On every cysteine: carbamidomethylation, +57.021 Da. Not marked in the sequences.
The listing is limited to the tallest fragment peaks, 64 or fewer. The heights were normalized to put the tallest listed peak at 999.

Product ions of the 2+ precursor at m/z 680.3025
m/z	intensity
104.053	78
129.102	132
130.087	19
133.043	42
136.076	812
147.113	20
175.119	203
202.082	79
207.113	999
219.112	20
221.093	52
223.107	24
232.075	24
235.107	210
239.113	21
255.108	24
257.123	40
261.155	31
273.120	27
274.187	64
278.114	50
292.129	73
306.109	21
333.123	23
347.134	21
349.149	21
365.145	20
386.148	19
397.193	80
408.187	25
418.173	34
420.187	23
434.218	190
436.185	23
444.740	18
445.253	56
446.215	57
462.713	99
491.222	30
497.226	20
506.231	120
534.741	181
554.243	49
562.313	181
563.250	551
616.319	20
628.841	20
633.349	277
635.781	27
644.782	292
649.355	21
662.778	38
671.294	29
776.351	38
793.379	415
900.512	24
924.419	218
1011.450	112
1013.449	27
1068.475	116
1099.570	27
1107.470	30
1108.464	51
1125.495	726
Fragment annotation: 175.119 y(1); 274.187 y(2); 434.218 y(3); 562.313 y(4); 633.349 y(5); 793.379 y(6); 397.193 y(6) 2+; 924.419 y(7); 462.713 y(7) 2+; 1011.450 y(8); 506.231 y(8) 2+; 1068.475 y(9); 534.741 y(9) 2+; 1125.495 y(10); 563.250 y(10) 2+; 644.782 y(11) 2+; 235.107 b(2); 292.129 b(3); 349.149 b(4); 436.185 b(5); 616.319 y(5)-NH3; 776.351 y(6)-NH3; 497.226 y(8)-H2O 2+; 1108.464 y(10)-NH3; 554.243 y(10)-H2O 2+; 635.781 y(11)-H2O 2+; 418.173 b(5)-H2O; 207.113 a(2); 408.187 a(5); 671.294 precursor-H2O 2+; 202.082 GGS internal; 221.093 YG internal; 232.075 CA internal; 278.114 YGG internal; 333.123 GGSM internal; 365.145 YGGS internal; 104.053 M immonium; 133.043 C(cam) immonium; 136.076 Y immonium
Best match: AYGGSMCAKCVR, probability 0.99
Chemical formula: C54H90N18O17S3
Calculated mass: 1358.5893 Da
Precursor error: +0.8 ppm
Share of listed intensity explained: 89%
Cleavages seen: 11 of 11
Species: Homo sapiens
Measured neutral mass: 1358.590 Da
Residues whose order the peaks leave open: none

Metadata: The sample material stems from Homo sapiens. MG132-treated (6 h) 786-O cells lysed in NETN buffer; anti-WRNIP1 immunoprecipitation with protein A/G beads; SDS-PAGE, in-gel trypsin digestion; nanoLC (EASY-nLC 1000) on Q Exactive. The protease here was trypsin. Precursors were fragmented using HCD; instrument: Q Exactive HF.